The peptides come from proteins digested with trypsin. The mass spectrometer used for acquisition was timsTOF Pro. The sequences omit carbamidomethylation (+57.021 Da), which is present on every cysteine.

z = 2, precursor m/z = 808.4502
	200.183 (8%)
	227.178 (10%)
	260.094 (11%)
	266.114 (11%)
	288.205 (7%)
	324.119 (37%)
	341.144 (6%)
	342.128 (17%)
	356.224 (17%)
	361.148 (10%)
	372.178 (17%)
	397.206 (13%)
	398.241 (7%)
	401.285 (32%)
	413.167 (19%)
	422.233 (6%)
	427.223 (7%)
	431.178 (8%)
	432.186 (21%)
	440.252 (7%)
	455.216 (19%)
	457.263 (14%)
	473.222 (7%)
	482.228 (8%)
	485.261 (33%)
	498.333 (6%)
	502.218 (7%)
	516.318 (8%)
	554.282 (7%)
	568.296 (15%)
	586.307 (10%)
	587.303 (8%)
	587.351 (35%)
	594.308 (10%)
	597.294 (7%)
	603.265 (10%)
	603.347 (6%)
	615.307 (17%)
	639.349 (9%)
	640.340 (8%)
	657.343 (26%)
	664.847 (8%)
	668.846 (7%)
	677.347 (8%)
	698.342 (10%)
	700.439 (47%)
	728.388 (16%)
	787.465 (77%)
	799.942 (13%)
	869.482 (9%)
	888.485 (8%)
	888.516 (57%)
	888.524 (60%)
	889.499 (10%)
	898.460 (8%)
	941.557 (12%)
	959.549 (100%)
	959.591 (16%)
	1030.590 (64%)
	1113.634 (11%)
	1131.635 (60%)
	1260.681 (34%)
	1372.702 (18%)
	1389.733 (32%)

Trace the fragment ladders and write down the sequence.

The precursor is at m/z 808.4502, its charge is 2+, and its neutral mass is 1614.886 Da.

y-ion ladder, read starting at the C-terminus, from H2O plus a proton (19.018):
y2 288.205: +269.187 = possibly L/I + R
y3 401.285: +113.080 = L/I
y4 516.318: +115.033 = D
y5 587.351: +71.033 = A
y6 700.439: +113.088 = L/I
y7 787.465: +87.026 = S
y8 888.516: +101.051 = T
y9 959.549: +71.033 = A
y10 1030.590: +71.041 = A
y11 1131.635: +101.045 = T
y12 1260.681: +129.046 = tentatively E
y13 1389.733: +129.052 = E
From the last y ion to the intact peptide (MH+): 226.16 = tentatively L/I + L/I

b ladder, read from the N-terminal end, beginning with a proton (1.007):
b2 227.178: +226.171 = tentatively L/I + L/I
b3 356.224: +129.046 = E
b4 485.261: +129.037 = tentatively E
b5 586.307: +101.046 = T
b6 657.343: +71.036 = A
b7 728.388: +71.045 = A

Partial sequence: <226.171>E<129.037>TAATSLADL<269.187>. Leu and Ile weigh the same, so both are written L.

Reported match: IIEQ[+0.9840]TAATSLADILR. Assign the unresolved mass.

226.171: II, 226.168 by calculation
129.037: Q[+0.9840], 129.043 by calculation
269.187: LR, 269.185 by calculation
Calculated mass 1614.883 Da; observed 1614.886 Da.

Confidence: 0.99
What each peak is: 227.178 is b2, 288.205 is y2, 356.224 is b3, 372.178 is internal-IEQ[+0.9840], 401.285 is y3, 431.178 is internal-EQ[+0.9840]TA, 457.263 is a4, 473.222 is internal-IEQ[+0.9840]T, 485.261 is b4, 516.318 is y4, 568.296 is b5-H2O, 586.307 is b5, 587.351 is y5, 657.343 is b6, 700.439 is y6, 728.388 is b7, 787.465 is y7, 799.942 is prec-NH3++, 888.516 is y8, 898.460 is b9-H2O, 941.557 is y9-H2O, 959.549 is y9, 1030.590 is y10, 1113.634 is y11-H2O, 1131.635 is y11, 1260.681 is y12, 1372.702 is y13-NH3, 1389.733 is y13